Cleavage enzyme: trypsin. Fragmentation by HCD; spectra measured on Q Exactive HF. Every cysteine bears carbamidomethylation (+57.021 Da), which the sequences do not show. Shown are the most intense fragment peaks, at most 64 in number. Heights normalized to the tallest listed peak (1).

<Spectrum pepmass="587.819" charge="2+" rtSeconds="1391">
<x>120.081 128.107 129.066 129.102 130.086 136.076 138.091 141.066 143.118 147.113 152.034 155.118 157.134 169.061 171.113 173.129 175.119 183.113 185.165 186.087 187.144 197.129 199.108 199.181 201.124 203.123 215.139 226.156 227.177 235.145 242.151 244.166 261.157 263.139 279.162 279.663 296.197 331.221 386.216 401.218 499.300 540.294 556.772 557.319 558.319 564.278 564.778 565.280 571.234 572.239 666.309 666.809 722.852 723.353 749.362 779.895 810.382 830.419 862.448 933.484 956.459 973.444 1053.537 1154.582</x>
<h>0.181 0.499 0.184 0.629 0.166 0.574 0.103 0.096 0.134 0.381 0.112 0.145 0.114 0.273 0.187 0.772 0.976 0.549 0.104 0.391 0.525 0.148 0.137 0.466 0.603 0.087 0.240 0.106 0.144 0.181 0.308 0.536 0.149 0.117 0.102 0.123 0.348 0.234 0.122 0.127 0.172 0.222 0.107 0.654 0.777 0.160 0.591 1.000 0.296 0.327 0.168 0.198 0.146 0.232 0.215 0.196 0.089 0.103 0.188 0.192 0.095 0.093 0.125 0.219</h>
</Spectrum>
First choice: AGLALNCTINK [probable, 90%]
Explained intensity: 13%; Bonds covered: 6 of 10
Peaks accounted for: y1-H2O 129.10, y1 147.11, b3 242.15, y6 749.36, y8 933.48, y7 862.45, b2 129.07, y1-NH3 130.09, y2 261.16